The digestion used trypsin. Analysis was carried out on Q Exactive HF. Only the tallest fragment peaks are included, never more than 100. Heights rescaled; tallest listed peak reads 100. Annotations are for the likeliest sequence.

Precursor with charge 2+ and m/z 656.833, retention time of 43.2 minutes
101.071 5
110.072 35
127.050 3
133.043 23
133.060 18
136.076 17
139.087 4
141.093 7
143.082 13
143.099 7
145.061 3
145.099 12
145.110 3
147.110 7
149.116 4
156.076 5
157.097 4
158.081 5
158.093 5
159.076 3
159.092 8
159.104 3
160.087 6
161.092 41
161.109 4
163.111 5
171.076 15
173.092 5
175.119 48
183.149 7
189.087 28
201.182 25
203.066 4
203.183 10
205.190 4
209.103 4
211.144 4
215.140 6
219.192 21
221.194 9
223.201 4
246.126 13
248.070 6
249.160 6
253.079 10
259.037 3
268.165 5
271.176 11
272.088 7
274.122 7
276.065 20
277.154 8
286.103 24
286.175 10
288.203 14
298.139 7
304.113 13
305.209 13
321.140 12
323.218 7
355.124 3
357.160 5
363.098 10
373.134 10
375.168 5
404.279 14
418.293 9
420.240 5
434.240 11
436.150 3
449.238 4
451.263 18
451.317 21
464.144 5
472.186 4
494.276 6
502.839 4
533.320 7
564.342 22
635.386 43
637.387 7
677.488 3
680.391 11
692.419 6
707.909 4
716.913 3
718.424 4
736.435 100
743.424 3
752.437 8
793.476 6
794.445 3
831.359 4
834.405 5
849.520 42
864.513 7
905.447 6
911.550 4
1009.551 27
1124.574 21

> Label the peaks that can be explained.
| m/z | ion |
|---|---|
| 175.119 | y1 |
| 288.203 | y2 |
| 451.263 | y3 |
| 635.386 | y5 |
| 736.435 | y6 |
| 849.520 | y7 |
| 1009.551 | y8 |
| 1124.574 | y9 |
| 189.087 | b2 |
| 304.113 | b3 |
| 464.144 | b4 |
| 158.093 | y1-NH3 |
| 271.176 | y2-NH3 |
| 434.240 | y3-NH3 |
| 718.424 | y6-H2O |
| 171.076 | b2-H2O |
| 286.103 | b3-H2O |
| 161.092 | a2 |
| 436.150 | a4 |
| 173.092 | int. TA |
| 203.066 | int. SD |
| 215.140 | int. LT |
| 246.126 | int. C[Carbamidomethyl]L-CO |
| 248.070 | int. DC[Carbamidomethyl]-CO |
| 249.160 | int. LY-CO |
| 268.165 | int. LTA-H2O |
| 274.122 | int. C[Carbamidomethyl]L |
| 276.065 | int. DC[Carbamidomethyl] |
| 277.154 | int. LY |
| 286.175 | int. LTA |
| 357.160 | int. C[Carbamidomethyl]LT-H2O |
| 363.098 | int. SDC[Carbamidomethyl] |
| 375.168 | int. C[Carbamidomethyl]LT |
| 449.238 | int. TALY |
| 133.043 | immonium C(cam) |
| 136.076 | immonium Y |

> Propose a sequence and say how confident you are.
TSDC[Carbamidomethyl]LTALYLR
Confidence in the match: 0.99

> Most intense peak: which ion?
m/z 736.435 is y6: the last 6 residues (TALYLR), charge 1+.

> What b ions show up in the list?
b2, b3 and b4.

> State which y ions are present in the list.
y1, y2, y3, y5, y6, y7, y8 and y9.